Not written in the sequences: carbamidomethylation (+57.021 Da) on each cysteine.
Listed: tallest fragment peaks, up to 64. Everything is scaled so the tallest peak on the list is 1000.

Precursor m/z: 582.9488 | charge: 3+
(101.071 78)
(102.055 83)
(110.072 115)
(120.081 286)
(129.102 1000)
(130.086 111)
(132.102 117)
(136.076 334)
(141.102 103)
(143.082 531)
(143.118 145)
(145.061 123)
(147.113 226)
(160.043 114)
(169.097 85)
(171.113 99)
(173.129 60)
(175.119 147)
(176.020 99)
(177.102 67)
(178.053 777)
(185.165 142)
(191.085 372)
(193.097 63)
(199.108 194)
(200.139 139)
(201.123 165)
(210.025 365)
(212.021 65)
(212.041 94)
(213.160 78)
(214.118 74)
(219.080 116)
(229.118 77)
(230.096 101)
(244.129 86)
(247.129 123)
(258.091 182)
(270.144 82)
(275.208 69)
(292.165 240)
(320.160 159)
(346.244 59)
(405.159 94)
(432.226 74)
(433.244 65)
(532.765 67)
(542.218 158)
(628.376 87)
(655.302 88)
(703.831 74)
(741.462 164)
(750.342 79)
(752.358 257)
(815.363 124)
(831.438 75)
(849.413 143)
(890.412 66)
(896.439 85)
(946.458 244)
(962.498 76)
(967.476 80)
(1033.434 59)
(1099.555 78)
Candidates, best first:
1) SGVPCFHIVCDEAKK | secure, 99%
Modified residues: only the fixed ones
Chemical formula: C75H119N21O23S2
Calculated mass: 1745.8229 Da
Share of listed intensity explained: 29%
Backbone bonds with an ion: 10 of 14
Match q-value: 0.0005
Annotation: immonium E = 102.06, immonium H = 110.07, immonium F = 120.08, y1-H2O = 129.10, y1-NH3 = 130.09, b2 = 145.06, y1 = 147.11, b3 = 244.13, y2 = 275.21, y3 = 346.24, y11^2 = 703.83, y6 = 750.34, y12^2 = 752.36, y7 = 849.41, y8 = 962.50, y9 = 1099.56

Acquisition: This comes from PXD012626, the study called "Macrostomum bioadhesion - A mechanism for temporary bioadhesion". The material is from Macrostomum lignano. The sample: strain: DV1; material: adhesive footprints. Proteins were proteolysed with trypsin. Acquisition: HCD on Q Exactive.